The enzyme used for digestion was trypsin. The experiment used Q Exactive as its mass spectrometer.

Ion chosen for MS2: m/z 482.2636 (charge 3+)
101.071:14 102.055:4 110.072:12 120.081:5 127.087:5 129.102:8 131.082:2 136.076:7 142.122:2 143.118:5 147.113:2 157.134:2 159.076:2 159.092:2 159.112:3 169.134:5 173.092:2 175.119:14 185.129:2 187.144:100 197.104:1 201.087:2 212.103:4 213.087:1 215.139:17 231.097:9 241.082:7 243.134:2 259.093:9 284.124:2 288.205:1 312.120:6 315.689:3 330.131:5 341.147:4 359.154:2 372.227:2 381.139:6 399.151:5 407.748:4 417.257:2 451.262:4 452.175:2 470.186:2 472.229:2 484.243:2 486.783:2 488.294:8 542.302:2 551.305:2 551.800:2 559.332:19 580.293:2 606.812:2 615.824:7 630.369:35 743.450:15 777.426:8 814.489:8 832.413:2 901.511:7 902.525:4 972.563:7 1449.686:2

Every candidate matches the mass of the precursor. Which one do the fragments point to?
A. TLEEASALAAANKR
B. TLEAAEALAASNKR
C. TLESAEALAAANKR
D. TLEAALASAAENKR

The answer is A, TLEEASALAAANKR. A count of matched b and y ions gives 17 for A, 5 for B, 13 for C and 5 for D.

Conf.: 99%
Labelled peaks:
175.119	y1+
417.257	y3+
488.294	y4+
559.332	y5+
630.369	y6+
315.689	y6++
743.450	y7+
372.227	y7++
814.489	y8+
407.748	y8++
901.511	y9+
451.262	y9++
972.563	y10+
486.783	y10++
551.305	y11++
615.824	y12++
215.139	b2+
542.302	y5-NH3+
606.812	y12-H2O++
187.144	a2+
131.082	internal-AS-CO
157.134	internal-AL-CO
159.076	internal-AS
173.092	internal-EA-CO
185.129	internal-AL
201.087	internal-EA
231.097	internal-EE-CO
241.082	internal-EE-H2O
243.134	internal-LE
259.093	internal-EE
312.120	internal-EEA-H2O
330.131	internal-EEA
359.154	internal-EASA
102.055	Imm-E